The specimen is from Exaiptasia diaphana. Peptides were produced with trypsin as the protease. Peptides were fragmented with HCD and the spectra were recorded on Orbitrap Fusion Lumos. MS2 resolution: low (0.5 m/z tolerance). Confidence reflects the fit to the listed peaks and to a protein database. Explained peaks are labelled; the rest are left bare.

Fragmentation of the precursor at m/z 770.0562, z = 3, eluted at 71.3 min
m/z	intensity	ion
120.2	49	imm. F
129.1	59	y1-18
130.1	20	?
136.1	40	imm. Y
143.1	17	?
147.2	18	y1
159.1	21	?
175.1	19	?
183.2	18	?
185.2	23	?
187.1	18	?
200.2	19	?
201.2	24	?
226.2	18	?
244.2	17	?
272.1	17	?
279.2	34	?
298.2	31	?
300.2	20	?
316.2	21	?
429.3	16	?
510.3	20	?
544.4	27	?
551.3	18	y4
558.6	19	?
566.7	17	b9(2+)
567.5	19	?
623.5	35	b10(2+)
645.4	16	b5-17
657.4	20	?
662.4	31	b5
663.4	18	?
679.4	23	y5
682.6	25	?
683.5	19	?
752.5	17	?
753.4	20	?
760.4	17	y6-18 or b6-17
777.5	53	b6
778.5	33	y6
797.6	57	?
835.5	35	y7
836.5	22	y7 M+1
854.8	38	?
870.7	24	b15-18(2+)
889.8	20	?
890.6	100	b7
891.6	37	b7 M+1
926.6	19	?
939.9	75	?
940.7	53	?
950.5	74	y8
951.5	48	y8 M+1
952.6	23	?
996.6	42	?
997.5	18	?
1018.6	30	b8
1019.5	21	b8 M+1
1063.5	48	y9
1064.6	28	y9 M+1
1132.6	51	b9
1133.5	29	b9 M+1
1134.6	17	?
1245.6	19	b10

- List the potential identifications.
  {"YRDNLDLQNLIDGVQQEFK": "99%"}